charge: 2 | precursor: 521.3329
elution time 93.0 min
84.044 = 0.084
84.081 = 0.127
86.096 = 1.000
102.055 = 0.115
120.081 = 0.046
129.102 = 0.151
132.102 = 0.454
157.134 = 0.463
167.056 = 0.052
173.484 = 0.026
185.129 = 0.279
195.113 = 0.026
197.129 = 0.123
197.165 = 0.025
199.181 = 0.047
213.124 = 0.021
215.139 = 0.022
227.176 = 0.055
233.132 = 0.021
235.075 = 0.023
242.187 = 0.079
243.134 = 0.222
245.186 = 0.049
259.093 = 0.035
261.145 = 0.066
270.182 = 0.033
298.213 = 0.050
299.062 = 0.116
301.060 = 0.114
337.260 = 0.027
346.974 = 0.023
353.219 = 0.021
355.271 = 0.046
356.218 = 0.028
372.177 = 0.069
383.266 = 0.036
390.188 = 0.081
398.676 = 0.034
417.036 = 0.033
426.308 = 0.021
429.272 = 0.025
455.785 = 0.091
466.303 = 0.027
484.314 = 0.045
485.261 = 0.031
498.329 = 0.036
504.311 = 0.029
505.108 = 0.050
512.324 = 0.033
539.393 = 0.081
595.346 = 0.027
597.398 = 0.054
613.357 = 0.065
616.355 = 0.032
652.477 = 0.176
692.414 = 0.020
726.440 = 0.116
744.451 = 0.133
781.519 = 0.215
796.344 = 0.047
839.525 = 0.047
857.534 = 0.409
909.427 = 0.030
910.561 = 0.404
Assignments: y1+ = 132.102; y2+ = 261.145; y3+ = 390.188; y5+ = 616.355; y6+ = 744.451; y7+ = 857.534; y7++ = 429.272; b2+ = 185.129; b3+ = 298.213; b4+ = 426.308; b5+ = 539.393; b6+ = 652.477; b7+ = 781.519; b8+ = 910.561; b8++ = 455.785; y2-H2O+ = 243.134; y3-H2O+ = 372.177; y4-H2O+ = 485.261; y6-H2O+ = 726.440; y7-H2O+ = 839.525; a2+ = 157.134; parent-H2O++ = 512.324; internal II-CO = 199.181; internal II = 227.176; internal IK = 242.187; internal EE = 259.093; internal IIK = 355.271; internal LLE = 356.218; internal KLLE = 484.314; immonium E-H2O = 84.044; immonium K-NH3 = 84.081; immonium L/I = 86.096; immonium E = 102.055
Possible peptides:
1) AIIKLLEEI | 99%
PTMs: none
Formula: C49H88N10O14
Share of listed intensity explained: 79%
Bonds covered: 7 of 8
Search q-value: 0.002
Protein match: E3 ubiquitin-protein ligase HUWE1 (HUWE1, Q7Z6Z7)
Protein's organism: Homo sapiens
Observed mass: 1040.651 Da
Order not fixed by the main ion series: A1-I2

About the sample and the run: The material is from Homo sapiens. Sample conditions: run type: fraction series; strain: SK-N-MC expressing HLA-A*02:01; material: cells; health: Ewing sarcoma; treatment: interferon gamma; dose: 100 IU/mL; time: 24 h; extract: HLA class I peptides (bb7.2 immunoprecipitation); fraction: 2. Which protease was used? None; the peptides were measured undigested. MS instrument: Orbitrap Fusion | fragmentation: HCD.